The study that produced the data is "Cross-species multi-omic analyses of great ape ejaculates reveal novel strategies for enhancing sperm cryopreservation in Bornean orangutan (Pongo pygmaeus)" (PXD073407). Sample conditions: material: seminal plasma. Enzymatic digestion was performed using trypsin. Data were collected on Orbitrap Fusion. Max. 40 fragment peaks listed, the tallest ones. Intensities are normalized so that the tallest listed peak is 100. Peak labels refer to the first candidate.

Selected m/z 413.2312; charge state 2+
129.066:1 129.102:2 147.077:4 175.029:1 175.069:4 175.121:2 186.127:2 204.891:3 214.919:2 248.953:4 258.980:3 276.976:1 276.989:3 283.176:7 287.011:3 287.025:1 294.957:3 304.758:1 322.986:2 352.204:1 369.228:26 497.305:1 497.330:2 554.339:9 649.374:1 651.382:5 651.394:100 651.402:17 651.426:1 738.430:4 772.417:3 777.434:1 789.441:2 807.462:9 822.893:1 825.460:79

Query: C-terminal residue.
Arginine (R).

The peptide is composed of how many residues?
Number of residues: 8.

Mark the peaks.
147.077 = a2; 175.069 = b2; 175.121 = y1; 283.176 = internal PGK; 352.204 = y3-NH3; 369.228 = y3; 554.339 = y5; 651.394 = y6; 738.430 = y7; 825.460 = precursor

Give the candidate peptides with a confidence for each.
SSPGKPPR
Match confidence: high, 98%